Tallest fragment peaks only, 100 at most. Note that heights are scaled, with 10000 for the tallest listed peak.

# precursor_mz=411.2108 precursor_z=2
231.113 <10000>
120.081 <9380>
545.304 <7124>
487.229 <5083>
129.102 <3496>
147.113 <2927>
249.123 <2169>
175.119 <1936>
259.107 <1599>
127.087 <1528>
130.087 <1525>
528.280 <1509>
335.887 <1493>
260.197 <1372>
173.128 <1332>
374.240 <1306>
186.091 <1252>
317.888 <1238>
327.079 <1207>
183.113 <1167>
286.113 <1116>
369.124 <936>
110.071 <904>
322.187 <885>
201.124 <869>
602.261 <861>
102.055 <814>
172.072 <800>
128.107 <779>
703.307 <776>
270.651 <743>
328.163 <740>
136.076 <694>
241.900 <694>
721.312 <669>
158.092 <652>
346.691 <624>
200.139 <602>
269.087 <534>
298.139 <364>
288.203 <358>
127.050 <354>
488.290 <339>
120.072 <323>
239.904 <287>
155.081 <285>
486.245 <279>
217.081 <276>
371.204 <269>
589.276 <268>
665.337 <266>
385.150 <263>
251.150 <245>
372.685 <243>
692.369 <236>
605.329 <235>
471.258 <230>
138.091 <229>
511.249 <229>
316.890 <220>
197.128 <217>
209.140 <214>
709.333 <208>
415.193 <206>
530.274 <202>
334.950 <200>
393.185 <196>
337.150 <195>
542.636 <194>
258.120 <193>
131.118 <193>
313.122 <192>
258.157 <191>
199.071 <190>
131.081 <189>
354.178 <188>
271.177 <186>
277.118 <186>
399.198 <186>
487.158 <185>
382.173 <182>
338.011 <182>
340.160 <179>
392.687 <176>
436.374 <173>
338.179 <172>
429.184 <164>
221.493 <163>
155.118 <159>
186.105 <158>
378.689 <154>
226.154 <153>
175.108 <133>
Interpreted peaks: imm(F) at 120.081 | y5 at 545.304 | y1-H2O at 129.102 | y1 at 147.113 | a2 at 249.123 | b2-H2O at 259.107 | y1-NH3 at 130.087 | y5-NH3 at 528.280 | y2 at 260.197 | y3 at 374.240 | internal GNN at 286.113 | a1 at 102.055 | y6(2+) at 346.691 | y6 at 692.369 | y4-NH3 at 471.258 | b2 at 277.118 | internal GNNL at 399.198 | y6-NH3(2+) at 338.179
Ranked matches:
- EFGNNLK (0.99)
Modifications: none
Elemental formula: C36H56N10O12
Precursor mass error: -1.1 ppm
Precursor neutral mass: 820.407 Da

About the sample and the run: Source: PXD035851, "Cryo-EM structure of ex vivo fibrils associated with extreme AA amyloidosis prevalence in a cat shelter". The specimen is from Felis catus. The sample: strain: domestic short hair; material: kidney; health: AA amyloidosis with renal failure; setting: animal shelter. Enzyme: trypsin. Recorded with HCD fragmentation (instrument: Q Exactive).